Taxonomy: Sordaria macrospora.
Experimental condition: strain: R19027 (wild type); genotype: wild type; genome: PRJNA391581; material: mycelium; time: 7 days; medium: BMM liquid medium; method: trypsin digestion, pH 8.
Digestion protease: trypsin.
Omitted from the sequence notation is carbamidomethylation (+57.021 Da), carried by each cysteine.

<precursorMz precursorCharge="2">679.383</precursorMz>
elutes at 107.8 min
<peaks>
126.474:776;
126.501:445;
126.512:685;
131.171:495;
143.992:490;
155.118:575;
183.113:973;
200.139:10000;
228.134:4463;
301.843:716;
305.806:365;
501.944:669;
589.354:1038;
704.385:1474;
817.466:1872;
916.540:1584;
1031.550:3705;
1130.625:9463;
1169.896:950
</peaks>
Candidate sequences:
* NIVDVIDSLLEK (prob. 0.99)
Modified residues: none; Monoisotopic mass: 1356.7500 Da; Explained intensity: 82%; Species: Sordaria macrospora; Precursor neutral mass: 1356.751 Da; Order taken from the database: N1-I2, S8-K12
Peak labels: y5 589.354; y6 +D 704.385; y7 +I 817.466; y8 +V 916.540; y9 +D 1031.550; y10 +V 1130.625; b2 +NI 228.134; a2 200.139